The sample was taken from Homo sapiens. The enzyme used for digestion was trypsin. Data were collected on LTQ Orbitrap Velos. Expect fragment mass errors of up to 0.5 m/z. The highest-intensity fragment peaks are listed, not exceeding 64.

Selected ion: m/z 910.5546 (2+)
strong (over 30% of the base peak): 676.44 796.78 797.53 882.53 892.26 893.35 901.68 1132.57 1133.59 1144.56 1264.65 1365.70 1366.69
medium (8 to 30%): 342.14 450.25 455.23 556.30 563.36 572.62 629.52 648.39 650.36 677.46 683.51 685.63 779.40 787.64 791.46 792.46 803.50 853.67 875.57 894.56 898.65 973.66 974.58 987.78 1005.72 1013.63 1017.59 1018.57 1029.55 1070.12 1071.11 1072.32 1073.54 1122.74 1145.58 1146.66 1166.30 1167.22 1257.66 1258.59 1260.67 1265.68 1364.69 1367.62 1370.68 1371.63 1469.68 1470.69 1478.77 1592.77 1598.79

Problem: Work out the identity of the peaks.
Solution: 450.25 y(4), 563.36 y(5) +L, 676.44 y(6) +L, 791.46 y(7) +D, 1017.59 y(9) +LL, 1132.57 y(10) +D, 1264.65 y(11) +K[Label:2H(4)], 1365.70 y(12) +T, 683.51 y(12)^2, 1478.77 y(13) +I, 1592.77 y(14) +N, 796.78 y(14)^2, 853.67 y(15)^2 +I, 342.14 b(3) +NIN, 455.23 b(4) +I, 556.30 b(5) +T, 803.50 b(7) +K[Label:2H(4)]D, 1029.55 b(9) +LL, 1144.56 b(10) +D, 1257.66 b(11) +L, 629.52 b(11)^2, 1370.68 b(12) +L, 1469.68 b(13) +V, 1598.79 b(14) +E, 901.68 p-H2O^2, 677.46 y(6) isotope, 1018.57 y(9) isotope, 1133.59 y(10) isotope, 1145.58 b(10) isotope, 1258.59 b(11) isotope, 1265.68 y(11) isotope, 1366.69 y(12) isotope, 1371.63 b(12) isotope, 1470.69 b(13) isotope

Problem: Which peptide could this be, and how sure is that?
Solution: NINITK[Label:2H(4)]DLLDLLVEAK[Label:2H(4)]
ID confidence: 0.99

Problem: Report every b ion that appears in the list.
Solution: b3, b4, b5, b7, b9, b10, b11, b12, b13 and b14.